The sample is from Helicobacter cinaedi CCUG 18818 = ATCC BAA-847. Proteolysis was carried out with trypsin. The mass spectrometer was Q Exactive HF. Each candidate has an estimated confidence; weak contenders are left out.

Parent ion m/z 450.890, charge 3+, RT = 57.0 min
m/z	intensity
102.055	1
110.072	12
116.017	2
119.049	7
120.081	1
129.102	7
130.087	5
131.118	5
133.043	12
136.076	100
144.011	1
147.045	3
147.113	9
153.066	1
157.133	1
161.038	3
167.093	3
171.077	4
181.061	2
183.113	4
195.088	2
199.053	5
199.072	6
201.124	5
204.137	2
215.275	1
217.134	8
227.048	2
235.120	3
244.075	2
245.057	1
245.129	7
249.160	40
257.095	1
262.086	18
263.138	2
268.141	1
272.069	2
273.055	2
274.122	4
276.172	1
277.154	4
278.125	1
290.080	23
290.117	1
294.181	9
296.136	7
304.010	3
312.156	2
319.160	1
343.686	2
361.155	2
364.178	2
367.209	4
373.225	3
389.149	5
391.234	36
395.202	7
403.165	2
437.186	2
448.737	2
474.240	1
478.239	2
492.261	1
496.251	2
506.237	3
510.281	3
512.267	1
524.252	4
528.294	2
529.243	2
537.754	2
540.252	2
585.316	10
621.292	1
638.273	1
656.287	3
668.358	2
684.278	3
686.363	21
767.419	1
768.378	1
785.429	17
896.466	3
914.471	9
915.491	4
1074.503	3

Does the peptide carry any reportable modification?
Yes, namely carbamidomethylation on C3.

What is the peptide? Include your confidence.
YLC(+57.02)EVTGHPFK, probability 0.99

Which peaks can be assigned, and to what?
[(102.055, "imm(E)"), (110.072, "imm(H)"), (120.081, "imm(F)"), (129.102, "y1-H2O"), (130.087, "y1-NH3"), (133.043, "imm(C(cam))"), (136.076, "imm(Y)"), (147.113, "y1"), (167.093, "internal GH-CO"), (183.113, "internal VT-H2O"), (195.088, "internal GH"), (201.124, "internal VT"), (217.134, "internal PF-CO"), (235.120, "internal HP"), (245.129, "internal PF"), (249.160, "a2"), (262.086, "internal C(+57.02)E-CO"), (272.069, "internal C(+57.02)E-H2O"), (274.122, "internal LC(+57.02)"), (276.172, "y2-H2O"), (277.154, "b2"), (278.125, "internal TGH-H2O"), (290.080, "internal C(+57.02)E"), (294.181, "y2"), (296.136, "internal TGH"), (343.686, "y6++"), (373.225, "y3-H2O"), (389.149, "internal C(+57.02)EV"), (391.234, "y3"), (395.202, "internal VTGH"), (403.165, "internal LC(+57.02)E"), (437.186, "b3"), (448.737, "y8-H2O++"), (510.281, "y4-H2O"), (528.294, "y4"), (529.243, "b9++"), (537.754, "y9++"), (585.316, "y5"), (668.358, "y6-H2O"), (686.363, "y6"), (767.419, "y7-H2O"), (785.429, "y7"), (896.466, "y8-H2O"), (914.471, "y8"), (1074.503, "y9")]

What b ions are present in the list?
b2, b3 and b9.

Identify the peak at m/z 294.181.
You are looking at y2 at m/z 294.181, which corresponds to the last 2 residues (FK), charge 1+.

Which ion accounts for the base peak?
That peak, m/z 136.076, is imm(Y): the immonium ion of tyrosine.